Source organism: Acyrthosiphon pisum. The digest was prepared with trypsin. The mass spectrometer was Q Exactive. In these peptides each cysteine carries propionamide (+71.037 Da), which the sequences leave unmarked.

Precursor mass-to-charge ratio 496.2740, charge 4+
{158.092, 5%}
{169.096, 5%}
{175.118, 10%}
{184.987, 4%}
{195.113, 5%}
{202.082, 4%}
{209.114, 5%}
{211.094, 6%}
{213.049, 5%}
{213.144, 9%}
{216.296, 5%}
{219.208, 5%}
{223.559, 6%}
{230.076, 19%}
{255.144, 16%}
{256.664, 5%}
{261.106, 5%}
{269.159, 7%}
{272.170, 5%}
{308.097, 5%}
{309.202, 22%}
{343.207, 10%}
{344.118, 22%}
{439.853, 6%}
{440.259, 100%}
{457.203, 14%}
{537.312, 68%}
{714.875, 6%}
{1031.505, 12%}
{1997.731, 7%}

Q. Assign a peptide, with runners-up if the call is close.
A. DNNLLGKFELTSIPPAPR
Confidence in the match: 99%
Competing matches: -

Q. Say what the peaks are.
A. 158.092 -> y_1-NH3, 169.096 -> internal PA, 175.118 -> y_1, 195.113 -> internal PP, 202.082 -> a_2, 213.049 -> b_2-NH3, 230.076 -> b_2, 255.144 -> y_2-NH3, 269.159 -> y_5 2+, 272.170 -> y_2, 343.207 -> y_3, 344.118 -> b_3, 440.259 -> y_4, 457.203 -> b_4, 537.312 -> y_5, 1031.505 -> b_9

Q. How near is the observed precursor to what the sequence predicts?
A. Calc. m/z 496.2731, error +1.8 ppm.

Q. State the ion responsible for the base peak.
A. Assignment for m/z 440.259: y_4, i.e. the last 4 residues (PAPR), charge 1+.

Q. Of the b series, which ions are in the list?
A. b2, b3, b4 and b9.